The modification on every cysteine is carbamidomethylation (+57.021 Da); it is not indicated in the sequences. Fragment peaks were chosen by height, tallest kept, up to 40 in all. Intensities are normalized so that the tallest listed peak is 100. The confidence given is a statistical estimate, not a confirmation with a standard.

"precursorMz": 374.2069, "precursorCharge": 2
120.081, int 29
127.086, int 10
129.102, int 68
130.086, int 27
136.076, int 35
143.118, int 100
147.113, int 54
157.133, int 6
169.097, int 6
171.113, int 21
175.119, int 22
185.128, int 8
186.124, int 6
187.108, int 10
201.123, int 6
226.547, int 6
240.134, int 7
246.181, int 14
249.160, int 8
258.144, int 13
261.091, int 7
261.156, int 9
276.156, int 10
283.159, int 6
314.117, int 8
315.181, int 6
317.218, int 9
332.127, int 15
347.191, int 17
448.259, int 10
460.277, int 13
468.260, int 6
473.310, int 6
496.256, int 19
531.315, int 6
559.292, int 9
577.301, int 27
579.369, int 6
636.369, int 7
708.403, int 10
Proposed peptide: GLEMAVK, probability 99%
Mods: none | Elemental formula: C32H58N8O10S | Calculated mass: 746.3997 Da | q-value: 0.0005 | Precursor neutral mass: 746.399 Da
Assigned peaks:
129.102	y1-H2O
130.086	y1-NH3
143.118	a2
147.113	y1
171.113	b2
246.181	y2
261.091	internal EM
314.117	internal EMA-H2O
317.218	y3
332.127	internal EMA
448.259	y4
559.292	y5-H2O
577.301	y5

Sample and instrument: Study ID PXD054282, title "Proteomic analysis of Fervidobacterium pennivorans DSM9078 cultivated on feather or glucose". Taxonomy: Fervidobacterium pennivorans DSM 9078. The sample: strain: DSM 9078; genome: CP003260. The digest was prepared with trypsin. The peptides were measured on Orbitrap Exploris 480.